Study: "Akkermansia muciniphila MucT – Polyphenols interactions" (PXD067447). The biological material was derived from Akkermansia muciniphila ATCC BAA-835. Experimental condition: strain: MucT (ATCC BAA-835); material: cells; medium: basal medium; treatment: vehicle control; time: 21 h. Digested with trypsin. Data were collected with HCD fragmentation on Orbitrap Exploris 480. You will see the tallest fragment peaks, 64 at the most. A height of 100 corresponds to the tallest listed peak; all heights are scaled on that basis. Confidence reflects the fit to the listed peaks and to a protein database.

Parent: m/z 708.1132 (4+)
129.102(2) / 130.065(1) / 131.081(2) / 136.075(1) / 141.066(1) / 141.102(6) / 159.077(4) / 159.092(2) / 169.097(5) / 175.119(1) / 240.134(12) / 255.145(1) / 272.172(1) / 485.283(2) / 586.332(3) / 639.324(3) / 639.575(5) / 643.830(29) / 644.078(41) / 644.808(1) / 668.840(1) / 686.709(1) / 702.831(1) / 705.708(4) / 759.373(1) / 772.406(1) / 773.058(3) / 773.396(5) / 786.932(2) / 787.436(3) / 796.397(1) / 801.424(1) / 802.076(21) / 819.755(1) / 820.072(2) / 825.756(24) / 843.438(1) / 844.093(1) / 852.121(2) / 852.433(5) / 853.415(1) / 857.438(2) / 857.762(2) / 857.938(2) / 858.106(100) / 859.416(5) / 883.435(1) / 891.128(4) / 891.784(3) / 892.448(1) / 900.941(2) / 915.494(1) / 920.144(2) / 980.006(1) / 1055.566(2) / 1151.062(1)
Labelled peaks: 858.106 -> y23³⁺, 644.078 -> y23⁴⁺ iso1, 643.830 -> y23⁴⁺, 825.756 -> y22³⁺, 802.076 -> y21³⁺, 240.134 -> b3-H2O, 141.102 -> internal PA-CO, 169.097 -> internal PA, 773.396 -> y20³⁺ iso1, 891.128 -> y24³⁺, 159.077 -> b2, 705.708 -> y18³⁺, 586.332 -> y5, 773.058 -> y20³⁺, 787.436 -> y13²⁺ iso1, 786.932 -> y13²⁺, 159.092 -> imm W, 1055.566 -> y9, 920.144 -> y25³⁺, 485.283 -> y4, 131.081 -> a2, 980.006 -> y17²⁺, 255.145 -> y2-NH3, 702.831 -> b14²⁺, 272.172 -> y2, 141.066 -> b2-H2O, 853.415 -> b24³⁺, 772.406 -> y6, 915.494 -> y16²⁺, 175.119 -> y1
Possible peptides:
1) ASVPASSDREGAEFTRLPVSWTVNPR 99%
Modified residues: none | Molecular formula: C123H193N37O40 | Calculated monoisotopic mass: 2828.4206 Da | Precursor error: +1.1 ppm | Explained intensity: 85% | Bond coverage: 17 of 25 | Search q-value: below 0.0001 | Protein match: Glycosyl hydrolase family 98 putative carbohydrate binding module (Amuc_1438, B2UKY7) | Location: 35-60 | Order not shown by the fragments: S7-D8, G11-E13, T15-L17, P18-S20, V23-N24